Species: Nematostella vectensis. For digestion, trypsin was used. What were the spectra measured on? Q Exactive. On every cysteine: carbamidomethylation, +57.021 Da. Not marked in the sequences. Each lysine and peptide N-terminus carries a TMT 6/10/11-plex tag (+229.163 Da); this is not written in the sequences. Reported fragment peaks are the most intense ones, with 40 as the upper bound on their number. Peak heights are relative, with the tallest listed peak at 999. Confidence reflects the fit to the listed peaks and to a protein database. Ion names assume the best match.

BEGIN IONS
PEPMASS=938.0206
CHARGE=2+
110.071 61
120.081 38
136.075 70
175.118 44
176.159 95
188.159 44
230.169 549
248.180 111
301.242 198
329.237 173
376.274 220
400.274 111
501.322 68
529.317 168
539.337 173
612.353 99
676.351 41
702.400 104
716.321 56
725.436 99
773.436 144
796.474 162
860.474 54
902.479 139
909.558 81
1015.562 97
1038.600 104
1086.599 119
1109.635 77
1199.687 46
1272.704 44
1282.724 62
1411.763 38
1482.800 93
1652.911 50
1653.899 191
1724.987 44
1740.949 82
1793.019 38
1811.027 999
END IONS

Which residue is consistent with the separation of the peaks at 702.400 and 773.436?
A difference of 71.036 is observed; it matches alanine (A), residue mass 71.037.

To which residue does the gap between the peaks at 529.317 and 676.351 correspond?
Here the gap is 147.034, a match for methionine (M) with oxidation with its residue mass of 147.035.

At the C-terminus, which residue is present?
It is lysine (K).

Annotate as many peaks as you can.
376.274 -> y1 +K | 539.337 -> y2 +Y | 702.400 -> y3 +Y | 773.436 -> y4 +A | 902.479 -> y5 +E | 1015.562 -> y6 +I | 1086.599 -> y7 +A | 1199.687 -> y8 +L | 329.237 -> b1 +V | 400.274 -> b2 +A | 529.317 -> b3 +E | 676.351 -> b4 +M(+15.99) | 860.474 -> b6 +LA | 1282.724 -> y9-CH4SO | 1411.763 -> y10-CH4SO | 1482.800 -> y11-CH4SO | 612.353 -> b4-CH4SO | 725.436 -> b5-CH4SO | 796.474 -> b6-CH4SO | 909.558 -> b7-CH4SO | 1038.600 -> b8-CH4SO | 1109.635 -> b9-CH4SO | 1272.704 -> b10-CH4SO | 301.242 -> a1 | 501.322 -> a3 | 136.075 -> imm(Y) | 230.169 -> tag ion

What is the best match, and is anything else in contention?
VAEM(+15.99)LAIEAYYK
Certainty: confident